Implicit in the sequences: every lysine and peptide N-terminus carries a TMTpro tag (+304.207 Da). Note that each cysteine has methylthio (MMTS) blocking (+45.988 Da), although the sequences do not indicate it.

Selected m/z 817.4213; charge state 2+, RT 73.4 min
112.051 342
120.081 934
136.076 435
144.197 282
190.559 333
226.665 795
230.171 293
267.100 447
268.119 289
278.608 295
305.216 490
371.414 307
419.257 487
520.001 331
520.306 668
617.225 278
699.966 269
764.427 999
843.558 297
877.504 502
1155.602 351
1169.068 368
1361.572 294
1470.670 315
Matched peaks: y2 at 267.100 | b1 at 419.257 | b2 at 520.306 | b4 at 764.427 | b5 at 877.504 | b7 at 1155.602 | Imm-F at 120.081 | Imm-Y at 136.076 | cleaved tag at 305.216
Call: NTPFLYDLVM(+15.99)T (firm, 99%)
Molecular formula: C69[13C]7H117N13[15N]2O22S
Calculated monoisotopic mass: 1632.8394 Da
Error: -6.9 ppm
Intensity explained: 51%
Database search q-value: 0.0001
Measured neutral mass: 1632.828 Da
Peptide ends: one end was not made by the enzyme
Order not shown by the fragments: P3-F4, Y6-D7, L8-V9, M10-T11

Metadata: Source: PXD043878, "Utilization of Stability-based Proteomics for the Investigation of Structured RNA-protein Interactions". The sample was taken from Homo sapiens. The sample: strain: LNCaP; material: nuclear lysate. Protease used: trypsin. Instrument = Orbitrap Exploris 480; fragmentation = HCD.